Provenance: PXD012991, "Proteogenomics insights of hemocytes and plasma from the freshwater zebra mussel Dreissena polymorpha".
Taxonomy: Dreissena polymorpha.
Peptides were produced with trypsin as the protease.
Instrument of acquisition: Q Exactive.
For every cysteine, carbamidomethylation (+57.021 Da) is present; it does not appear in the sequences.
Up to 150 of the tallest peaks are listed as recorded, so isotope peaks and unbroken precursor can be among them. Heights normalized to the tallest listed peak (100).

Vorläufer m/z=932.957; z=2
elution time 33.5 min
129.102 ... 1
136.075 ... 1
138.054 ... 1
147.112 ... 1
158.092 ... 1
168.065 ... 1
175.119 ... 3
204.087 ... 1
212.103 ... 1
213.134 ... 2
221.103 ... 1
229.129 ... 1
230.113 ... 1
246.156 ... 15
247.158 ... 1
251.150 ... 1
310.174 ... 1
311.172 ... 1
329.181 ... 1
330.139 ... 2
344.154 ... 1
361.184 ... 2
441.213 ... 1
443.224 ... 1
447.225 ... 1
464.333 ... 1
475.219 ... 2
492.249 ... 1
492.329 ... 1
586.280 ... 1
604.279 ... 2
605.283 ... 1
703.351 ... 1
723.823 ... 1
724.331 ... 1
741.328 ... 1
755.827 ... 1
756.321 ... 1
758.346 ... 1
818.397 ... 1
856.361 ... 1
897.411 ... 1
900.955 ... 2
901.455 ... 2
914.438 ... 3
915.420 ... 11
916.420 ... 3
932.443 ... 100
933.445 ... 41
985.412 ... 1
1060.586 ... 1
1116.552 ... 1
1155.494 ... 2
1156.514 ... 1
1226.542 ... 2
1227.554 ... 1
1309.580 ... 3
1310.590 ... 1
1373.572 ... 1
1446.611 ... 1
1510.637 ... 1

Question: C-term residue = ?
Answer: Arginine, R.

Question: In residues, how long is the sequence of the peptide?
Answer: Number of residues: 16.

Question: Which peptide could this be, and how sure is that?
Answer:
1. KLLHM(+15.99)AGIEDCYTAAR, firm, 99%

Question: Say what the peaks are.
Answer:
175.119: y1
246.156: y2
741.328: y6
856.361: y7
985.412: y8
1155.494: y10
1226.542: y11
1373.572: y12
1510.637: y13
755.827: y13^2
492.329: b4
158.092: y1-NH3
229.129: y2-NH3
1309.580: y12-CH4SO
723.823: y13-CH4SO^2
464.333: a4
900.955: prec-CH4SO^2
136.075: Imm-Y
247.158: y2 M+1
724.331: y13-CH4SO^2 M+1
901.455: prec-CH4SO^2 M+1
1227.554: y11 M+1
1310.590: y12-CH4SO M+1

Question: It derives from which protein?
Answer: Small ribosomal subunit protein uS5 (DPMN_029944, A0A9D4RFR0), residues 321 to 336; number of other genes with the same peptide: 1.

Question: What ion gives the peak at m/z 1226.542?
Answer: It is y11 at m/z 1226.542: the last 11 residues (AGIEDCYTAAR), charge 1+.